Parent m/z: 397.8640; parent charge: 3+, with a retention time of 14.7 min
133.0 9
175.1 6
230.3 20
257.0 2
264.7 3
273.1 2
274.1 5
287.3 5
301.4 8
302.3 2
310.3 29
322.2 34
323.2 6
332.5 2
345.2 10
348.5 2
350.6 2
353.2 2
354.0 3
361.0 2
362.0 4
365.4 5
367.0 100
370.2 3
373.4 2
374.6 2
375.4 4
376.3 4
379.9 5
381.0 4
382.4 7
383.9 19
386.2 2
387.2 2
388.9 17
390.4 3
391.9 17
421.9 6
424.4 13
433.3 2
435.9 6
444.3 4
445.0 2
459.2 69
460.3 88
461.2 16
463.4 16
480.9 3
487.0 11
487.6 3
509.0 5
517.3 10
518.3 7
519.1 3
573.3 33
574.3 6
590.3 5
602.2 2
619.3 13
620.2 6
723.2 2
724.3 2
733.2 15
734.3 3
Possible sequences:
#1 (tmt)-DDLC(cam)HFR [near certain]
Elemental formula: C48[13C]4H79N14[15N]O15S | Calculated monoisotopic mass: 1190.5705 Da | Intensity explained: 68% | Cleavages seen: 6 of 6 | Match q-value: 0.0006 | Organism: Mus musculus | Residues the ladder does not order: none
Peak annotations: 175.1 (y1); 230.3 (y3++); 310.3 (y4++); 322.2 (y2); 345.2 (b1); 367.0 (y5++ or b4++); 391.9 (precursor-H2O+++); 424.4 (y6++); 459.2 (y3); 460.3 (b2); 461.2 (b2 iso1); 573.3 (b3); 574.3 (b3 iso1); 619.3 (y4); 620.2 (y4 iso1); 733.2 (b4); 734.3 (b4 iso1)

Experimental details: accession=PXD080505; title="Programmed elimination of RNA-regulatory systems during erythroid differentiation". The study's record names Homo sapiens and Mus musculus. The sample: material: sorted blood reticulocytes; method: TMT multiplexed, SPS-MS3 with FAIMS; fraction: BPRP fraction 08. Protein digestion was performed with trypsin. Spectra were acquired by CID fragmentation. Expect fragment mass errors of up to 0.5 m/z.